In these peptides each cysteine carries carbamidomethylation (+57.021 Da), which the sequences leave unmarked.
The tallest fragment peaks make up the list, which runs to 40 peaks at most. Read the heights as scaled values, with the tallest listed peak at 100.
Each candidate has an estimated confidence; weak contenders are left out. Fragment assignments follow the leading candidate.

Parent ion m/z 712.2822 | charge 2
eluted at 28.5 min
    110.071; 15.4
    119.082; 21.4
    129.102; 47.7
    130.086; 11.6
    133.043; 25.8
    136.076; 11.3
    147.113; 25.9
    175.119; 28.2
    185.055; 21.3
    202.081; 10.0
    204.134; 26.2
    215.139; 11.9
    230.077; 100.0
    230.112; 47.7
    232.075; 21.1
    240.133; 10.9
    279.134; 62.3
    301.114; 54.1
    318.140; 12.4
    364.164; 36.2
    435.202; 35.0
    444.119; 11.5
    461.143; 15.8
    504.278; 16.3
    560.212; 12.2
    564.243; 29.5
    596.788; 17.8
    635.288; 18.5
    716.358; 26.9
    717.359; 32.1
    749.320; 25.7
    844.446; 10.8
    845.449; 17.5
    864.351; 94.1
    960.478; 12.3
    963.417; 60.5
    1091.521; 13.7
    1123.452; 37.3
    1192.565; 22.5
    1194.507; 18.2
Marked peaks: y1-H2O 129.102, y1-NH3 130.086, imm. C(cam) 133.043, y1 147.113, a2 202.081, y2 204.134, b2 230.077, AC internal 232.075, b3 301.114, y6++ 318.140, y3 364.164, y4 435.202, b4-NH3 444.119, b4 461.143, b5 560.212, y5 564.243, y6 635.288, y7 749.320, y8 864.351, y9 963.417, y10 1123.452
Call: DNACVDNAEACGK
Match confidence: 99%
Elemental formula: C53H86N18O24S2
Monoisotopic mass: 1422.5504 Da
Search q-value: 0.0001
Organism: Giardia intestinalis
Precursor neutral mass: 1422.550 Da
Residues whose order the peaks leave open: D1-N2

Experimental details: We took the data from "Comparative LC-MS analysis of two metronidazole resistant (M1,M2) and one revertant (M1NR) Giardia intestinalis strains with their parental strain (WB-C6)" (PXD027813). Origin (species): Giardia lamblia ATCC 50803. The sample: material: trophozoite cells; medium: TYI-S-33; strain: WB-C6; genotype: parental, metronidazole sensitive. Proteolysis: trypsin. Mass spectrometer Q Exactive Plus, fragmentation HCD.